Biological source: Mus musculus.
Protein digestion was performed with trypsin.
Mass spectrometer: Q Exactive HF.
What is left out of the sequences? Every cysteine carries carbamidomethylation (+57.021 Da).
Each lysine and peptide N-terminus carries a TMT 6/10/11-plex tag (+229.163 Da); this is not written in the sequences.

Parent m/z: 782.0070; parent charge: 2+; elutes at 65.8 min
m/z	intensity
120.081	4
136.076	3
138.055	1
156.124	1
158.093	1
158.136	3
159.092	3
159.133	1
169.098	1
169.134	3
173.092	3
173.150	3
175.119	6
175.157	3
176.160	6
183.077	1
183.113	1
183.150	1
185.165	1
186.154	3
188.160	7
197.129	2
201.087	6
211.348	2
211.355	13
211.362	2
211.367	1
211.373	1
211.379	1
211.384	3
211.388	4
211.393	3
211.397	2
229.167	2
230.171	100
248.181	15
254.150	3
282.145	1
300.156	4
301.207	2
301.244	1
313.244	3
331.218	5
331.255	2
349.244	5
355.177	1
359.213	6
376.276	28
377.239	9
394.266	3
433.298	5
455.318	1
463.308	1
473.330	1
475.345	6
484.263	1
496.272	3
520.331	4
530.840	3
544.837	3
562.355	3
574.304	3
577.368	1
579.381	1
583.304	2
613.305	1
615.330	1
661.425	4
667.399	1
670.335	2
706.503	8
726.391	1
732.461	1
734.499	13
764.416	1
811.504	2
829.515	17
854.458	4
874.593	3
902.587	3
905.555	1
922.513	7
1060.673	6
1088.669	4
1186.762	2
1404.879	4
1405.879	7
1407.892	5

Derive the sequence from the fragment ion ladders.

Precursor m/z = 782.0070, charge = 2+, neutral mass = 1561.999 Da.

We read the y series from the C-terminus, starting from water plus a proton (19.018):
y1 376.276: +357.258 = K(+229.16)
y2 475.345: +99.069 = V
y3 661.425: +186.080 = W
y4 732.461: +71.036 = A
y5 829.515: +97.054 = P
What remains between the final y ion and the whole peptide (MH+)? 733.49 = a gap that may be F + K(+229.16), after taking off the terminal +229.16 (this step gives no order)

b ladder as read from the N-terminus, with a proton (1.007) as the base:
b1 377.239: +376.232 = F with the terminal +229.16
b2 734.499: +357.260 = K(+229.16)
b4 902.587: +168.088 = a gap that may be A + P (this step gives no order)
b5 1088.669: +186.082 = W
Delta (MH+ - H2O - last b): 456.33 = a gap that may be K(+229.16) + V (this step gives no order)

The matched peptide is FKPAWVK, calculated mass 1561.995 Da.

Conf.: 99%
Fragment assignments:
- Imm-F, 120.081
- Imm-W, 159.092
- cleaved tag, 230.171
- a1, 349.244
- PAW internal, 355.177
- y1, 376.276
- b1, 377.239
- y2, 475.345
- b5++, 544.837
- y3, 661.425
- a2, 706.503
- y4, 732.461
- b2, 734.499
- y5, 829.515
- a4, 874.593
- b4, 902.587
- a5, 1060.673
- b5, 1088.669